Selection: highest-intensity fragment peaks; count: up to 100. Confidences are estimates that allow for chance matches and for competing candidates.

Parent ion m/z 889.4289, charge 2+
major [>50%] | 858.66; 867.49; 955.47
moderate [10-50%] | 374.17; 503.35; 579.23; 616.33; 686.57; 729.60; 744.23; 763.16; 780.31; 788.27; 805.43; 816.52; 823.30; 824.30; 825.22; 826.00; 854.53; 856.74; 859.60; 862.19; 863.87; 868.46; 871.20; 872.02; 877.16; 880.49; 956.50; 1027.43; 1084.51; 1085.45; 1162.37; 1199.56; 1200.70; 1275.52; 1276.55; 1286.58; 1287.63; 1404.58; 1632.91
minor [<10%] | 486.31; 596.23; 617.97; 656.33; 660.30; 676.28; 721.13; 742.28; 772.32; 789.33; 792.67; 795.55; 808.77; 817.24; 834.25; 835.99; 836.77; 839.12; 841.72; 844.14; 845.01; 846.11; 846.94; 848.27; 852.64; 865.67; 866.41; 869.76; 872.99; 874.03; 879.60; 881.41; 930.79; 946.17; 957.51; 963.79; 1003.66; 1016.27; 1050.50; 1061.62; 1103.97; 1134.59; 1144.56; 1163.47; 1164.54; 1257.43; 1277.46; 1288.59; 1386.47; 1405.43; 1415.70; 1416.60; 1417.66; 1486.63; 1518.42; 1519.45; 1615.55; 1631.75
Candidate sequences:
1) GAYAESDEPELLENIK [0.99]
Precursor error: +0.8 ppm
Share of listed intensity explained: 44%
Bond coverage: 9 of 15
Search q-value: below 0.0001
Measured neutral mass: 1776.843 Da
Stretches of unproven order: G1-Y3, P9-L11, N14-K16
Assigned peaks:
955.47  y8
880.49  prec-H2O 2+
823.30  b8
503.35  y4
1286.58  y11
956.50  y8 M+1
1287.63  y11 M+1
1275.52  b12
1162.37  b11
1276.55  b12 M+1
1084.51  y9
1199.56  y10
616.33  y5
1404.58  b13
374.17  y3
1085.45  y9 M+1
579.23  b6
824.30  b8 M+1
1163.47  b11 M+1
1486.63  y13
1386.47  b13-H2O
1405.43  b13 M+1
1416.60  y12 M+1
676.28  b7-H2O
1415.70  y12
1257.43  b12-H2O
1144.56  b11-H2O

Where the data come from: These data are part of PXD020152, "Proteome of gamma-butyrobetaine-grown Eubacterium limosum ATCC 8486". The sample is from Eubacterium limosum. The sample: strain: ATCC 8486; genome: CP019962.1; material: cells; treatment: gamma-butyrobetaine as growth substrate; dose: 50 mM; medium: defined anaerobic low salt medium. Proteolytic enzyme: trypsin. These spectra were measured on Orbitrap Fusion. Fragment masses are of low resolution, good to about 0.5 m/z.